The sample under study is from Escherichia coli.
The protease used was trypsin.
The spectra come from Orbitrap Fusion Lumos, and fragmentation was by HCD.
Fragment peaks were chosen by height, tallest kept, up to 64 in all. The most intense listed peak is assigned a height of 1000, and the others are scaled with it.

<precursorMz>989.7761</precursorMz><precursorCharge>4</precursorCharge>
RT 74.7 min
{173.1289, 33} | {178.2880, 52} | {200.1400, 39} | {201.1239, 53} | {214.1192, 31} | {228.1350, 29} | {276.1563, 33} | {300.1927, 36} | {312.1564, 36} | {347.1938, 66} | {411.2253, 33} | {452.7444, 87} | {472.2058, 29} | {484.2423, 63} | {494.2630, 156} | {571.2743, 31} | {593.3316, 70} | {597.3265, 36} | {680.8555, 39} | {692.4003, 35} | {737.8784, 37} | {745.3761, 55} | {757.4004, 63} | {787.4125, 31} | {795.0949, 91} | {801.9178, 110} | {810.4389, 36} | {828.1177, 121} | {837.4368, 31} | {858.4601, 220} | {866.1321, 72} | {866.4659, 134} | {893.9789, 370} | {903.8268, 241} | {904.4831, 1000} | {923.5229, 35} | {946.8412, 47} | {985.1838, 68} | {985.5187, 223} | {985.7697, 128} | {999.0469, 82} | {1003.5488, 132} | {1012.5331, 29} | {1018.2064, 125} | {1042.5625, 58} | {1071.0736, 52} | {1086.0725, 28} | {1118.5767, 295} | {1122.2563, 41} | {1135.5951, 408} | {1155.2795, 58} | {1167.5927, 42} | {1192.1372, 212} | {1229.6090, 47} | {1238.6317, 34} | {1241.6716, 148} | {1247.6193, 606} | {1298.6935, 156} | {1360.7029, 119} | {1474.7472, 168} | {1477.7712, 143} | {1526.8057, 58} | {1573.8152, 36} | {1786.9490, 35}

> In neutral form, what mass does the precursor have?
3955.075 Da, calculated as (m/z − 1.00728) × 4.

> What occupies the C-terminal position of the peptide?
Lysine [K].

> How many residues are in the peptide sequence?
37 amino acid residues.

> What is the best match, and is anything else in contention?
SLVSDDKKDTGTIEIIAPLSGEIVNIEDVPDVVFAEK 0.99

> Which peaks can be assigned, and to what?
276.1563: y2, 347.1938: y3, 494.2630: y4, 593.3316: y5, 692.4003: y6, 904.4831: y8, 452.7444: y8(2+), 1003.5488: y9, 1118.5767: y10, 1474.7472: y13, 737.8784: y13(2+), 1573.8152: y14, 787.4125: y14(2+), 201.1239: b2, 300.1927: b3, 745.3761: b7, 1247.6193: b12, 1360.7029: b13, 680.8555: b13(2+), 801.9178: b15(2+), 858.4601: b16(2+), 1786.9490: b17, 893.9789: b17(2+), 999.0469: b19(2+), 1042.5625: b20(2+), 1071.0736: b21(2+), 1135.5951: b22(2+), 757.4004: b22(3+), 1192.1372: b23(2+), 795.0949: b23(3+), 1241.6716: b24(2+), 828.1177: b24(3+), 1298.6935: b25(2+), 866.1321: b25(3+), 903.8268: b26(3+), 946.8412: b27(3+), 985.1838: b28(3+), 1526.8057: b29(2+), 1018.2064: b29(3+), 484.2423: b5-H2O, 1229.6090: b12-H2O, 173.1289: a2, 985.5187: parent-NH3(4+), 200.1400: internal-NI-CO, 214.1192: internal-VN, 228.1350: internal-NI, 312.1564: internal-DVP, 411.2253: internal-VPDV, 472.2058: internal-NIED, 597.3265: internal-PLSGEI, 866.4659: b25(3+) isotope, 985.7697: parent-NH3(4+) isotope

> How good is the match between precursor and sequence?
The deviation from the calculated m/z of 989.7714 is +4.7 ppm.

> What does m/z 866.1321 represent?
The peak at m/z 866.1321 is the ion b25(3+), which here means the first 25 residues (SLVSDDKKDTGTIEIIAPLSGEIVN), charge 3+.

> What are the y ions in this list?
y2, y3, y4, y5, y6, y8, y9, y10, y13 and y14.